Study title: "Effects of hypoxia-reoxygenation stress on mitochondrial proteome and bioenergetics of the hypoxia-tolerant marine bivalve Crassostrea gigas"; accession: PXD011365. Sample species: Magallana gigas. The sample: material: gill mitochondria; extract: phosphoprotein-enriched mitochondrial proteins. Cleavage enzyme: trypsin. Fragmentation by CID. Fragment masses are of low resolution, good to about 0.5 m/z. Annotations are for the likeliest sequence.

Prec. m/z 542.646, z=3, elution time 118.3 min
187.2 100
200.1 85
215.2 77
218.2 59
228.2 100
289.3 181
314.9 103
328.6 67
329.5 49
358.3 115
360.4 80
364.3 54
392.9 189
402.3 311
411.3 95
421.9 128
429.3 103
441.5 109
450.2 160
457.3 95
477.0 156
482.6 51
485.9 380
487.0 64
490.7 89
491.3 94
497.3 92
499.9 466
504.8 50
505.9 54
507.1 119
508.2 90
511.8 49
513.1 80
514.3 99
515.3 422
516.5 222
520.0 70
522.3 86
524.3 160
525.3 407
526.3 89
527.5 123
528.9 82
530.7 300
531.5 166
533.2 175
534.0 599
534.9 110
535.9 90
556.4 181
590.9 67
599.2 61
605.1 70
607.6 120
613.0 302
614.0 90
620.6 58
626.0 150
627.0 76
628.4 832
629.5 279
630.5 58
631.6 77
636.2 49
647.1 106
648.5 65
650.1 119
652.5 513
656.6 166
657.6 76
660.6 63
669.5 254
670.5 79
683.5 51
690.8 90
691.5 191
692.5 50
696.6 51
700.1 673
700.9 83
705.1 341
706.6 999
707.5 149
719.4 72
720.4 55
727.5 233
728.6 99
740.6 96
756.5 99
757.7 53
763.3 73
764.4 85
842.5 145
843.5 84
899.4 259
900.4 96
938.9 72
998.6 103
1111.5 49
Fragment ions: 218.2 = y2 +AK, 289.3 = y3 +A, 402.3 = y4 +L, 515.3 = y5 +L, 628.4 = y6 +L, 314.9 = y6++, 727.5 = y7 +V, 364.3 = y7++, 842.5 = y8 +D, 421.9 = y8++, 485.9 = y9++ +Q, 656.6 = y12++ +NIN, 700.1 = y13++ +S, 756.5 = y14++ +L, 228.2 = b2 +[Carbamidomethyl]-GL, 429.3 = b4 +SN, 392.9 = b7++ +INQ, 899.4 = b8 +D, 450.2 = b8++, 998.6 = b9 +V, 499.9 = b9++, 1111.5 = b10 +L, 556.4 = b10++, 613.0 = b11++ +L, 669.5 = b12++ +L, 705.1 = b13++ +A, 740.6 = b14++ +A, 534.0 = y10-H2O++, 514.3 = a5, 200.1 = a2 or y2-H2O, 629.5 = y6 iso1, 728.6 = y7 iso1, 843.5 = y8 iso1, 900.4 = b8 iso1
First choice: [Carbamidomethyl]-GLSNINQDVLLLAAK (moderate)
Precursor neutral mass: 1624.916 Da